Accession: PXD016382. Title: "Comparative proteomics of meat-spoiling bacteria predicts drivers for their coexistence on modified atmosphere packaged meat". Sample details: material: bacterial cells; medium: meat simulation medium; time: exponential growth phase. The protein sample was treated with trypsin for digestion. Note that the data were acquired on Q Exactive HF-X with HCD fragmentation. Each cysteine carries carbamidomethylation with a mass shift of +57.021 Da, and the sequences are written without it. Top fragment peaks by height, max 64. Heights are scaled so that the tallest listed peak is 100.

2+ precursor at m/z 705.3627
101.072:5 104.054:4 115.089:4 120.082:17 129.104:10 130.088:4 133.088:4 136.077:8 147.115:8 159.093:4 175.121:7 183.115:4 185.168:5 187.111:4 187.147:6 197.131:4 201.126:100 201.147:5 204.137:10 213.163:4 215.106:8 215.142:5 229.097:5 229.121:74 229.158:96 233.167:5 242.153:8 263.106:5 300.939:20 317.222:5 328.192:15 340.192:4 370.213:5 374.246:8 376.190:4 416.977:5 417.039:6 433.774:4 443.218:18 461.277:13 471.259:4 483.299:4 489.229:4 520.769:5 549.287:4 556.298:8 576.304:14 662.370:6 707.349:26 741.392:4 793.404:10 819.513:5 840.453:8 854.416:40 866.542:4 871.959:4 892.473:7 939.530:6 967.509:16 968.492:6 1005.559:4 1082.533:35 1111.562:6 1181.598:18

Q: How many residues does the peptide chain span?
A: Peptide length = 13 residues.

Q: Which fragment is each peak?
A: 147.115 y1; 204.137 y2; 317.222 y3; 374.246 y4; 461.277 y5; 576.304 y6; 707.349 y7; 854.416 y8; 967.509 y9; 1082.533 y10; 1181.598 y11; 229.121 b2; 328.192 b3; 443.218 b4; 556.298 b5; 129.104 y1-H2O; 130.088 y1-NH3; 187.111 y2-NH3; 201.126 a2; 185.168 internal IV-CO; 213.163 internal IV; 215.106 internal VD; 376.190 internal DLF; 104.054 Imm-M; 120.082 Imm-F

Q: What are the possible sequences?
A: DIVDLFMDSGLGK
Certainty: 0.99
Could also be: n/a

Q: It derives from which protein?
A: Chromosome partition protein Smc (smc, A0AAW8R7D9, Carnobacterium divergens), residues 123 to 135 (shared; other genes: 1).